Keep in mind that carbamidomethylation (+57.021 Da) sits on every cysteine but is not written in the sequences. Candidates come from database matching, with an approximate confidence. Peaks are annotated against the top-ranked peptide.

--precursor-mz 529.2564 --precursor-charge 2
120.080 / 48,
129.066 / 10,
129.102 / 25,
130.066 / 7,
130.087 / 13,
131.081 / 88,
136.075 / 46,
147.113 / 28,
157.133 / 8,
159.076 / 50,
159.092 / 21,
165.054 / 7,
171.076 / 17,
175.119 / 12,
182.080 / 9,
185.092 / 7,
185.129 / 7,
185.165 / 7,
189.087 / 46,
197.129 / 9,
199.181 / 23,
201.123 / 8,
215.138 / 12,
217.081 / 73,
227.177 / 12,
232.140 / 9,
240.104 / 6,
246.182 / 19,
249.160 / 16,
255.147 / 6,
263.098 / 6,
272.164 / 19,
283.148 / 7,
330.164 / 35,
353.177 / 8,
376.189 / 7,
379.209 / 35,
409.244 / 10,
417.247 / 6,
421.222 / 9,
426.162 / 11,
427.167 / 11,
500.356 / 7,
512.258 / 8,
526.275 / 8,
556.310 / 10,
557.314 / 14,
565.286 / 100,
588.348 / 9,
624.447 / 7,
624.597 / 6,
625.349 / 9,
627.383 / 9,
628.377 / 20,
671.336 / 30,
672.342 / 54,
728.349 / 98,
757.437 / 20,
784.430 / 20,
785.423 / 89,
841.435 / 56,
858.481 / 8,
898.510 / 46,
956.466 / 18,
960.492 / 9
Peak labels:
y3 +GRF 379.209
y4 +W 565.286
y4^2+ 283.148
y5 +Y 728.349
y6 +L 841.435
y6^2+ 421.222
y7 +D 956.466
b2 +TD 217.081
b3 +L 330.164
a2 189.087
imm. F 120.080
imm. Y 136.075
imm. W 159.092
Putative IDs:
1. TDLYWGRF	0.99
Calculated monoisotopic mass: 1056.5029 Da; Source protein: Cathepsin B (Ctsb, G3H0L9); Location: 332-339; Order taken from the database: G6-F8

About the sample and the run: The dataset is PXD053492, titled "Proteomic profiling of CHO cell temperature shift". Organism of origin: Cricetulus griseus. Recorded for this sample: strain: CHO-K1 (monoclonal antibody producing); material: cells; medium: SFM-II; treatment: 37 °C (no shift). The enzyme used for digestion was trypsin. Fragmentation by HCD; spectra measured on Orbitrap Eclipse.